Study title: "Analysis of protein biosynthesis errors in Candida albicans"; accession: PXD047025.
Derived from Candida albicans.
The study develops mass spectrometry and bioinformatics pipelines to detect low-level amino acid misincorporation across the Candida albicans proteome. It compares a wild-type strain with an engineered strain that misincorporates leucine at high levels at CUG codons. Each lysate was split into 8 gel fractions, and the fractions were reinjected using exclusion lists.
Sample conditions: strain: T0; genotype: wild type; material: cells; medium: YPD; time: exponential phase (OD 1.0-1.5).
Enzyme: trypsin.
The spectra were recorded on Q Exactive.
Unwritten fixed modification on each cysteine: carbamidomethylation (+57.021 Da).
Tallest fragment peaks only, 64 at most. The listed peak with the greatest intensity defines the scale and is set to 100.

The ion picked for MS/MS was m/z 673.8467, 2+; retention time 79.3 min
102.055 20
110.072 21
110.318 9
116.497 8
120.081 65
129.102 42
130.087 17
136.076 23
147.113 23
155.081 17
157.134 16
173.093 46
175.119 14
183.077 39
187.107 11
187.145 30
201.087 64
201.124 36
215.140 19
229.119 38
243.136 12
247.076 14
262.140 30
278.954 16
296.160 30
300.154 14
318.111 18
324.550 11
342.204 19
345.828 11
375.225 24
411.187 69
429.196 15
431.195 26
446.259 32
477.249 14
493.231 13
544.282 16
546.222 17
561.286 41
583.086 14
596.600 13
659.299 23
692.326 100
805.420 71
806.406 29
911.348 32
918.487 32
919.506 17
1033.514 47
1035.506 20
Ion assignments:
147.113 y1
262.140 y2
375.225 y3
446.259 y4
561.286 y5
692.326 y6
805.420 y7
918.487 y8
1033.514 y9
201.087 b2
429.196 b4
129.102 y1-H2O
130.087 y1-NH3
183.077 b2-H2O
296.160 b3-H2O
411.187 b4-H2O
102.055 a1
173.093 a2
201.124 internal LD-CO
229.119 internal LD
247.076 internal MD
300.154 internal ALD
318.111 internal MDA
342.204 internal LDL
431.195 internal IMDA
Candidate peptides:
* EALDLIMDAIDK 99%
Modified residues: none
Precursor error: -0.8 ppm
Protein: Enolase 1 (ENO1, P30575)